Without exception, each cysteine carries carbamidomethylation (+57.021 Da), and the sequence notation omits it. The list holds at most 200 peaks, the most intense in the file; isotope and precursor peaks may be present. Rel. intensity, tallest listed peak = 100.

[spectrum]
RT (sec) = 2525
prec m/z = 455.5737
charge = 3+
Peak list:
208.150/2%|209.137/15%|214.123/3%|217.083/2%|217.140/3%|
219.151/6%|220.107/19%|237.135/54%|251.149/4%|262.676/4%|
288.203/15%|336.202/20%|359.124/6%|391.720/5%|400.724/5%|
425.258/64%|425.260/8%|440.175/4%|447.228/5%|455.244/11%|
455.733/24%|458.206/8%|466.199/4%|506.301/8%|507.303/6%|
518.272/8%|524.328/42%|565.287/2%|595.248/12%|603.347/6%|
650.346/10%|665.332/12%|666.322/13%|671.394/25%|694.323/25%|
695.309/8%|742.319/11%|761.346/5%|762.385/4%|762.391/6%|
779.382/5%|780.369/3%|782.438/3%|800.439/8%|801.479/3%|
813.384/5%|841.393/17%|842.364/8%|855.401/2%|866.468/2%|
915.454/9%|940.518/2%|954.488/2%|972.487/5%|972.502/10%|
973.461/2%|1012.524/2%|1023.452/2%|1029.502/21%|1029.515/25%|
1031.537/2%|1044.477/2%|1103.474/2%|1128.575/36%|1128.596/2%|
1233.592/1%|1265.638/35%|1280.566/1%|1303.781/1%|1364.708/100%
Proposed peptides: {"VHVGGDEFVHLR": "99%"}
Theoretical neutral mass: 1363.6997 Da | Explained intensity: 59% | Bond coverage: 10 of 11 | Observed mass: 1363.699 Da | Order not shown by the fragments: L11-R12
Marked peaks:
288.203	y2+
425.260	y3+
524.328	y4+
671.394	y5+
800.439	y6+
400.724	y6++
915.454	y7+
972.487	y8+
1029.515	y9+
1128.575	y10+
1265.638	y11+
237.135	b2+
336.202	b3+
694.323	b7+
841.393	b8+
782.438	y6-H2O+
391.720	y6-H2O++
954.488	y8-H2O+
209.137	a2+
666.322	a7+
813.384	a8+
1364.708	p+
251.149	int. HL

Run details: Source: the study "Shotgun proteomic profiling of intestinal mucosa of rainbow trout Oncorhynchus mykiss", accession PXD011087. Taxon: Oncorhynchus mykiss. Conditions of this sample: material: posterior intestinal mucosa; treatment: mock exposure (sterile tryptic soya broth); time: 3 days post exposure; extract: FASP tryptic digest. Protease for the digest: trypsin. The mass spectrometer used for acquisition was TripleTOF 5600.